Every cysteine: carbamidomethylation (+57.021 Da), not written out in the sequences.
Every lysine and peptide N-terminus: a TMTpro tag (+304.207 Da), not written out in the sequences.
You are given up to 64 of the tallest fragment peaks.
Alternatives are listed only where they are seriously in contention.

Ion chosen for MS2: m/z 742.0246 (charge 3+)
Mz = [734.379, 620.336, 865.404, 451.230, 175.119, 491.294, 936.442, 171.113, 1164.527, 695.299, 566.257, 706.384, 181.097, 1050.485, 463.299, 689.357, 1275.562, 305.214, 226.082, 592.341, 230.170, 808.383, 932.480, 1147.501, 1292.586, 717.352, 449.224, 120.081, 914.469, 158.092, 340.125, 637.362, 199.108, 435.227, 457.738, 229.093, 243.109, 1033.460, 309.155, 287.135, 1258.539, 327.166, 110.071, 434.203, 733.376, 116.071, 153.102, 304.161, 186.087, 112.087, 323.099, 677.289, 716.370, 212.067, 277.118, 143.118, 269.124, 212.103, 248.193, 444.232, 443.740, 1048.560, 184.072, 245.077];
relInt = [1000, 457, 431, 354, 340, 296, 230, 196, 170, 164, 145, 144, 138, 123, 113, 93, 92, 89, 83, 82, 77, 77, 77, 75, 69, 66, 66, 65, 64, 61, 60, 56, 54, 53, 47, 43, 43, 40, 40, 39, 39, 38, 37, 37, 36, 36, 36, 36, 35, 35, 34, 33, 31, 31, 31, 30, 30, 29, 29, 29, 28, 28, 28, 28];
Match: WENPTQNNAGLEDFER
Match probability: 99%
Alternative assignments: nothing close
PTMs: only the fixed ones | Intensity explained: 86% | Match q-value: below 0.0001 | From protein: cAMP-dependent protein kinase catalytic subunit beta (PRKACB, P22694) | Location: 31-46 | Protein's organism: Homo sapiens | Observed mass: 2223.052 Da | Residues whose order the peaks leave open: P4-T5
Matched peaks: b(3) at 734.379; b(2) at 620.336; y(7) at 865.404; y(3) at 451.230; y(1) at 175.119; b(1) at 491.294; y(8) at 936.442; int(GL) at 171.113; y(10) at 1164.527; y(5) at 695.299; y(4) at 566.257; a(3) at 706.384; int(PT-H2O) at 181.097; y(9) at 1050.485; a(1) at 463.299; y(11)-NH3 at 1275.562; whole tag at 305.214; a(2) at 592.341; y(6) at 808.383; b(5) at 932.480; y(10)-NH3 at 1147.501; y(11) at 1292.586; b(3)-NH3 at 717.352; immonium F at 120.081; b(5)-H2O at 914.469; y(1)-NH3 at 158.092; int(PT) at 199.108; int(NN) at 229.093; int(QN) at 243.109; y(9)-NH3 at 1033.460; int(PTQ-H2O) at 309.155; y(2)-NH3 at 287.135; int(PTQ) at 327.166; y(3)-NH3 at 434.203; y(2) at 304.161; int(NA) at 186.087; immonium R-NH3 at 112.087; y(5)-H2O at 677.289; b(3)-H2O at 716.370; int(FE) at 277.118; int(GL-CO) at 143.118; int(NP) at 212.103; int(ED) at 245.077

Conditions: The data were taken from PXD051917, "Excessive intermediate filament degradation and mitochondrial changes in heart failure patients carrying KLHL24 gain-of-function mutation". The sample material stems from Homo sapiens. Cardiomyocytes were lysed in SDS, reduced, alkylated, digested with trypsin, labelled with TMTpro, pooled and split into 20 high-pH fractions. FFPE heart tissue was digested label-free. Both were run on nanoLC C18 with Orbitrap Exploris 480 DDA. The proteins underwent trypsin digestion. Acquired on Orbitrap Exploris 480 with HCD.